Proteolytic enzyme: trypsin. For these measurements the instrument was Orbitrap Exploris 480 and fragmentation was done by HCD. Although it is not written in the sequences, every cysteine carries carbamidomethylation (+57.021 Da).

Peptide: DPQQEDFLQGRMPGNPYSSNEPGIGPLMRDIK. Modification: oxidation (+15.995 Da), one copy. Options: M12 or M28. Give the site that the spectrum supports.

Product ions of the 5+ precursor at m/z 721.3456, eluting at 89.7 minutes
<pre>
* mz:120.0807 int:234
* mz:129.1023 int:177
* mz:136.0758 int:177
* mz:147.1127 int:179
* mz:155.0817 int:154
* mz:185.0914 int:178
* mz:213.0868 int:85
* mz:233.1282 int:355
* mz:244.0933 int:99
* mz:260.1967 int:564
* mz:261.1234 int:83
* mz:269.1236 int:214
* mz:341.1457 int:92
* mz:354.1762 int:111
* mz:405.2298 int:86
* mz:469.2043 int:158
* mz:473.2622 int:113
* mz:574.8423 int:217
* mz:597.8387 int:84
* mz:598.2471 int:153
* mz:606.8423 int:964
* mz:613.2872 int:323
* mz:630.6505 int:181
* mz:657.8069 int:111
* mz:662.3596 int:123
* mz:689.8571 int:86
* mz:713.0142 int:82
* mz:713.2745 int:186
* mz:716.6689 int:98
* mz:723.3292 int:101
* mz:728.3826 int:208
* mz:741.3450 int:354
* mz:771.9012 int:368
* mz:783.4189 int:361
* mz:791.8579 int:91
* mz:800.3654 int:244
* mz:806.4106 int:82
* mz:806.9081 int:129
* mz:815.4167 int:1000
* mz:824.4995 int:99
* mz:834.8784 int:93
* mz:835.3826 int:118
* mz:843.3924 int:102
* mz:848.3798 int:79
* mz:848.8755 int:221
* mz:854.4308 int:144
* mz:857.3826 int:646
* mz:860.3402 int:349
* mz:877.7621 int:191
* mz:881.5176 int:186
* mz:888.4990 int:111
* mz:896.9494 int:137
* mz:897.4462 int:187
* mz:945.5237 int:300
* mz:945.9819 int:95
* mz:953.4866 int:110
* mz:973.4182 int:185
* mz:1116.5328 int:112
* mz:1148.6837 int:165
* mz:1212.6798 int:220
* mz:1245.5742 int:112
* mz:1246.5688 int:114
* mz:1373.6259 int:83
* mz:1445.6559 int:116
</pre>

Assigned site M28: DPQQEDFLQGRMPGNPYSSNEPGIGPLM[Oxidation]RDIK. Placement on M28 fits y11^2 at 606.8423, y15^2 at 815.4167 and b15^2 at 857.3826; placement on M12 does not.

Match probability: 0.98
Assignments: 120.0807: imm. F; 129.1023: y1-H2O; 136.0758: imm. Y; 147.1127: y1; 155.0817: internal PG; 185.0914: a2; 213.0868: b2; 233.1282: internal PY-CO; 244.0933: internal NE; 260.1967: y2; 261.1234: internal PY; 269.1236: internal PGN; 341.1457: b3; 354.1762: internal PQQ; 469.2043: b4; 473.2622: y8^2; 574.8423: y11-CH4SO^2; 597.8387: y11-H2O^2; 598.2471: b5; 606.8423: y11^2; 630.6505: y17^3; 657.8069: b11^2; 662.3596: y12-H2O^2; 713.2745: b6; 723.3292: b12^2; 728.3826: y13^2; 771.9012: y14^2; 783.4189: y15-CH4SO^2; 791.8579: b14-NH3^2; 800.3654: b14^2; 806.4106: y15-H2O^2; 806.9081: y15-NH3^2; 815.4167: y15^2; 824.4995: y7-CH4SO; 848.3798: b15-H2O^2; 848.8755: b15-NH3^2; 857.3826: b15^2; 860.3402: b7; 881.5176: y8-CH4SO; 888.4990: y7; 896.9494: y16^2; 897.4462: y16^2 iso1; 945.5237: y8; 973.4182: b8; 1148.6837: y11-CH4SO; 1212.6798: y11; 1445.6559: b12